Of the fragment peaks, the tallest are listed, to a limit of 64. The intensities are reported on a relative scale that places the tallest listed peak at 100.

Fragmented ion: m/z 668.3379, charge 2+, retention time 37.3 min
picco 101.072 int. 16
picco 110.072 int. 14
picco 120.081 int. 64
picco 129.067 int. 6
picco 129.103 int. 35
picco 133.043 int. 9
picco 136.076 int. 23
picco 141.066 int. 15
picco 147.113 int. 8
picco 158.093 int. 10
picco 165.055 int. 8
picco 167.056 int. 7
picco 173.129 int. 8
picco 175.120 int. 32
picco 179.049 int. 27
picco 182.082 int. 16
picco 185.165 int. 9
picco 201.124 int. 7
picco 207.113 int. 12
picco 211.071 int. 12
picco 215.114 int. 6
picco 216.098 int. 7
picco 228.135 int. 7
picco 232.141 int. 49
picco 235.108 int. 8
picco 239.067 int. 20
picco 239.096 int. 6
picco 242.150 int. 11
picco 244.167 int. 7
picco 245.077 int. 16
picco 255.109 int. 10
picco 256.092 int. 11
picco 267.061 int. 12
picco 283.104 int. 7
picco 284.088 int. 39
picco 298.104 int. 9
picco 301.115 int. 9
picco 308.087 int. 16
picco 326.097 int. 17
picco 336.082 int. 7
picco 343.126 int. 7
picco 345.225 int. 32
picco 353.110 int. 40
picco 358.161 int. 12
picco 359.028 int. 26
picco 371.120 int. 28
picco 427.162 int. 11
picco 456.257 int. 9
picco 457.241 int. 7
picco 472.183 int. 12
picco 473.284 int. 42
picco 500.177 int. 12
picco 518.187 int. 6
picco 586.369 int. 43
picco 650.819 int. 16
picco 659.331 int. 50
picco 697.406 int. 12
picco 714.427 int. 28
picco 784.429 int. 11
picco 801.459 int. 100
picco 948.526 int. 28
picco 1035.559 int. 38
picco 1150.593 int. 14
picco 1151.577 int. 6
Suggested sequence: (cam)-QDSFSQLQLGR
Confidence: 0.70
Lower-ranked matches: QD(cam)SFSQLQLGR (confidence 0.05); something unlisted (confidence 0.25)
Localization is not certain.
Peak identities, assuming the first:
101.072 → imm. Q
120.081 → imm. F
158.093 → a1
175.120 → y1
207.113 → SF-28 internal
215.114 → y2-17
216.098 → SQ internal
232.141 → y2
235.108 → SF internal
242.150 → QL internal
283.104 → b2-18
284.088 → b2-17
301.115 → b2
345.225 → y3
371.120 → b3-17
456.257 → y4-17
457.241 → SQLQ internal
473.284 → y4
518.187 → b4-17
586.369 → y5
659.331 → parent-18^2
697.406 → y6-17
714.427 → y6
784.429 → y7-17
801.459 → y7
948.526 → y8
1035.559 → y9
1150.593 → y10

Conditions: The origin of the sample is Sus scrofa domesticus. Sample conditions: material: decellularized heart extracellular matrix hydrogel. The digest was prepared with trypsin. Acquisition details: instrument Q Exactive HF, fragmentation HCD.